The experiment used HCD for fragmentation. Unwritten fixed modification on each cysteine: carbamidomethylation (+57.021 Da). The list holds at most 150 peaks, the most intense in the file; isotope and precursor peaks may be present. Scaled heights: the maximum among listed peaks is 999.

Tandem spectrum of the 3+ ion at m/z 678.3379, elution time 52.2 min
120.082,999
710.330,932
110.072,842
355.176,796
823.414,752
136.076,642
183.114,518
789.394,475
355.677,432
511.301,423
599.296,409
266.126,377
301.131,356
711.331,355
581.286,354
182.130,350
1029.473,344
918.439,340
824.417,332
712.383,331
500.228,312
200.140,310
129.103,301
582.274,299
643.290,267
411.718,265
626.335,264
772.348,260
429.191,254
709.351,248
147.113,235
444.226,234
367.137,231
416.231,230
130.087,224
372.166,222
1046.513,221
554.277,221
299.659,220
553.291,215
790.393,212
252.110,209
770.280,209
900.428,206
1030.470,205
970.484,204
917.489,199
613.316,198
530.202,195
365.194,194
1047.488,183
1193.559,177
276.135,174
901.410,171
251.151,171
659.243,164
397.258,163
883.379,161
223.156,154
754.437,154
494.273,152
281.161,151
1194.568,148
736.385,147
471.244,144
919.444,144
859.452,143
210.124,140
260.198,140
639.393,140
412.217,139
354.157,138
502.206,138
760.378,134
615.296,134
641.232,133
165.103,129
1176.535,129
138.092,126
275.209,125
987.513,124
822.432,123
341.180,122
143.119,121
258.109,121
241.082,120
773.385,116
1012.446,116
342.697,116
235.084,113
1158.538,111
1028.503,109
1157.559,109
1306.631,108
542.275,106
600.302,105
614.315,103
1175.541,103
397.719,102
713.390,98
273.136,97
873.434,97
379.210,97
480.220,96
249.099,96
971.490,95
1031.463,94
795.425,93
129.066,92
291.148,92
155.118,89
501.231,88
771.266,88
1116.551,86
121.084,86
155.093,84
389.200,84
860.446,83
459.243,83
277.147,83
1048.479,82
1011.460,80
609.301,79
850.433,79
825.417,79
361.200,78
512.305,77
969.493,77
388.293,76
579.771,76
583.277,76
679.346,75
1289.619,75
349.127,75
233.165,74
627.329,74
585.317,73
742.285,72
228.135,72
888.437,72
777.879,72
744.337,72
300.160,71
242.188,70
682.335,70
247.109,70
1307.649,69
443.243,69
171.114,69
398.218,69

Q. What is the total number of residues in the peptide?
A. 16 amino acid residues.

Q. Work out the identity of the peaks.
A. y1 147.11, y2 260.20, y3 397.26, y4 511.30, y5 626.34, y6 789.39, y7 918.44, y9 1193.56, b2 228.14, b5 599.30, b8 987.51, y1-H2O 129.10, y1-NH3 130.09, y2-H2O 242.19, y4-NH3 494.27, y5-NH3 609.30, y7-H2O 900.43, y7-NH3 901.41, y8-NH3 1029.47, y9-H2O 1175.54, y9-NH3 1176.54, y10-NH3 1289.62, y12-NH3^2 777.88, b2-H2O 210.12, b3-H2O 281.16, b4-H2O 444.23, b5-H2O 581.29, b5-NH3 582.27, b5-H2O^2 291.15, b6-H2O 709.35, b6-NH3 710.33, b6-H2O^2 355.18, b7-H2O 822.43, b7-NH3 823.41, b7-H2O^2 411.72, b8-H2O 969.49, b8-NH3 970.48, a2 200.14, int(VA-CO) 143.12, int(VA) 171.11, int(HI-CO) 223.16, int(HI) 251.15, int(NH) 252.11, int(QE) 258.11, int(HQ) 266.13, int(YH-CO) 273.14, int(FQ) 276.14, int(YH) 301.13, int(NHI) 365.19, int(DNH) 367.14, int(AYH) 372.17, int(HQL) 379.21, int(YHQ) 429.19, int(DNHI) 480.22, int(AYHQ) 500.23, int(YDNH) 530.20, int(YHQL) 542.28, H immonium 110.07, F immonium 120.08, Y immonium 136.08, F immonium isotope 121.08, b6-H2O^2 isotope 355.68, b7-H2O^2 isotope 412.22, int(AYHQ) isotope 501.23, y4 isotope 512.31, b5-NH3 isotope 583.28, b5 isotope 600.30, b6-NH3 isotope 711.33, y6 isotope 790.39, b7-NH3 isotope 824.42, b7-NH3 2nd isotope 825.42, y7 isotope 919.44, b8-NH3 isotope 971.49, y8-NH3 isotope 1030.47, y9 isotope 1194.57

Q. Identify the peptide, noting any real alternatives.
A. QVAYHQLFQEYDNHIK, confident

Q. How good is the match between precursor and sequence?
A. The calculated m/z equals 678.3340; accordingly, the error equals +5.7 ppm.

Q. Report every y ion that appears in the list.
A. y1, y2, y3, y4, y5, y6, y7 and y9.